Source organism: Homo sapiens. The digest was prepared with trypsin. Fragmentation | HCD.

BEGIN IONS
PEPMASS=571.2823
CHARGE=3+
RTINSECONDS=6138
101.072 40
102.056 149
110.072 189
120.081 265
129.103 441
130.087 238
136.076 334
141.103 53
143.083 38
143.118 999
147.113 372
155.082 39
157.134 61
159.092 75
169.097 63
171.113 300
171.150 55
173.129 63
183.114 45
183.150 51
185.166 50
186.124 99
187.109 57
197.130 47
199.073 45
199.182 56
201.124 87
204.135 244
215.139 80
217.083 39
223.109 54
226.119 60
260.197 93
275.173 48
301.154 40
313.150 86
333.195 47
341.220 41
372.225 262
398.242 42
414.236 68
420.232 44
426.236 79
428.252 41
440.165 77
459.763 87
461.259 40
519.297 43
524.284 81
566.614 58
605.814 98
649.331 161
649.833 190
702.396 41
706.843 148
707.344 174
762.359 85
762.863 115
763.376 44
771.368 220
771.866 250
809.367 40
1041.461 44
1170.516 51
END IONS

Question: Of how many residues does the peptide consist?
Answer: Length: 16 residues.

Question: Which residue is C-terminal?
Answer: Lysine, K.

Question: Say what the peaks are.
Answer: imm(E) (102.06), imm(F) (120.08), y1-H2O (129.10), y1-NH3 (130.09), imm(Y) (136.08), int. PA-CO (141.10), a2 (143.12), y1 (147.11), int. PA (169.10), b2 (171.11), y2-H2O (186.12), y2-NH3 (187.11), y2 (204.14), int. PAG (226.12), y3 (275.17), y4 (372.23), y9++ (459.76), y5 (519.30), y10++ (524.28), y11++ (605.81), y12++ (649.33), y12++ 13C (649.83), y13++ (706.84), y13++ 13C (707.34), y14-H2O++ (762.36), y14-H2O++ 13C (762.86), y14++ (771.37), y14++ 13C (771.87)

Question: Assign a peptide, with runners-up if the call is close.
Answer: {"GLEDSYEGRVSFPAGK": "almost certain"}